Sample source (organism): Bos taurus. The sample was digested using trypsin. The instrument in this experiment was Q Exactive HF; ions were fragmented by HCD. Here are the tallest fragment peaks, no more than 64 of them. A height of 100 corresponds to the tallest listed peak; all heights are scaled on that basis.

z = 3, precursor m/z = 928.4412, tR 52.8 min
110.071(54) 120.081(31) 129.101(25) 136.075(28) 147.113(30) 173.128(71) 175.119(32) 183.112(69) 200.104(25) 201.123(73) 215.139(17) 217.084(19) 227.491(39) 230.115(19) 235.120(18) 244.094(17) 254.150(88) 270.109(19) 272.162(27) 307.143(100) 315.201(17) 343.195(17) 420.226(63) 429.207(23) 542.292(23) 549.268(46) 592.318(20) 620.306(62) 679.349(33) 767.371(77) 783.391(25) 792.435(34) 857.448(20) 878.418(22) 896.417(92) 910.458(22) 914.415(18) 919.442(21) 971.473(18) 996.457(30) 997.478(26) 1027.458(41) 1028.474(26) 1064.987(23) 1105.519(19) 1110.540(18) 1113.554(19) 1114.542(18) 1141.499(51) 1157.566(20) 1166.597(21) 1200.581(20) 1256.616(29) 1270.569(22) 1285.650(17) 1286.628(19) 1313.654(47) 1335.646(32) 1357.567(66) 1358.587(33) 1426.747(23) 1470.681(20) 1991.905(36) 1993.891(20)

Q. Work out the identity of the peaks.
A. 147.113 -> y_1 +K; 307.143 -> y_2 +C[Carbamidomethyl]; 420.226 -> y_3 +L; 549.268 -> y_4 +E; 620.306 -> y_5 +A; 767.371 -> y_6 +F; 896.417 -> y_7 +E; 1027.458 -> y_8 +M; 1141.499 -> y_9 +N; 1270.569 -> y_10 +E; 1357.567 -> y_11 +S; 1470.681 -> y_12 +L; 1991.905 -> y_17; 996.457 -> y_17++; 1064.987 -> y_18++ +H; 1335.646 -> y_24++; 201.123 -> b_2 +IS; 272.162 -> b_3 +A; 343.195 -> b_4 +A; 542.292 -> b_6 +QA; 792.435 -> b_8 +IH; 1166.597 -> b_12; 1313.654 -> b_13 +F; 1426.747 -> b_14 +L; 129.101 -> y_1-H2O; 878.418 -> y_7-H2O; 183.112 -> b_2-H2O; 254.150 -> b_3-H2O; 173.128 -> a_2; 315.201 -> a_4; 200.104 -> internal AQ; 217.084 -> internal SE; 230.115 -> internal SAA; 235.120 -> internal HP; 244.094 -> internal EN; 110.071 -> imm H; 120.081 -> imm F; 136.075 -> imm Y

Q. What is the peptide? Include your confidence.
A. ISAAQAIHPGYGFLSENMEFAELC[Carbamidomethyl]K [firm, 99%]

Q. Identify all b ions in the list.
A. b2, b3, b4, b6, b8, b12, b13 and b14.

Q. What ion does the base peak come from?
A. The identity of the m/z 307.143 peak is y_2: the last 2 residues (CK), charge 1+.

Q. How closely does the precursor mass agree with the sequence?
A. That is an error of -2.8 ppm, since the calculated m/z is 928.4438.